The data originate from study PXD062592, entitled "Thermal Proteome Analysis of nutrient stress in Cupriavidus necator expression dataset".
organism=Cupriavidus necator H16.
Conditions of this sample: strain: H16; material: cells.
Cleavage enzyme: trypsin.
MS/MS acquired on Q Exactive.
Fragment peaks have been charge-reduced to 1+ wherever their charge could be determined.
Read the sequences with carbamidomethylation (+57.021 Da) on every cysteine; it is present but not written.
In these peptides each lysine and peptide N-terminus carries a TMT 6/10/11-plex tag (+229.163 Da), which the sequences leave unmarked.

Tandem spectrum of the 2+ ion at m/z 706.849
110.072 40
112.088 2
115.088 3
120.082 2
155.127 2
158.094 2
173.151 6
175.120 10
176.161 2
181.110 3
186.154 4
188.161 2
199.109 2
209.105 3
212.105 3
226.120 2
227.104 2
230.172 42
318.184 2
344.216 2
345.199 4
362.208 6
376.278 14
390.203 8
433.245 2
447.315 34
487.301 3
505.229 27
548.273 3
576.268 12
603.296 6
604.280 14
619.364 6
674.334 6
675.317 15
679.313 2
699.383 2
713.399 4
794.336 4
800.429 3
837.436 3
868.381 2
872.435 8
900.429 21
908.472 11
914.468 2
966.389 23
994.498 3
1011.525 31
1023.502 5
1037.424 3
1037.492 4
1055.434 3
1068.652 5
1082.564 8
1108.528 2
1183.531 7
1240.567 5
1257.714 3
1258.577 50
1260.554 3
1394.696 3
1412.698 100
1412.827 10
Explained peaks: 230.172 (whole tag), 362.208 (a1), 376.278 (y1), 390.203 (b1), 447.315 (y2), 505.229 (b2), 548.273 (a3), 576.268 (b3), 619.364 (y4), 794.336 (b5), 837.436 (y6), 908.472 (y7), 966.389 (b7), 1023.502 (y8), 1037.424 (b8), 1412.698 (parent)
Possible peptides:
  CDAMSGDAK - very high, 99%
PTMs: only the fixed ones | Share of listed intensity explained: 48% | Bonds covered: 6 of 8 | Organism: Cupriavidus necator | Order not shown by the fragments: M4-S5, G6-D7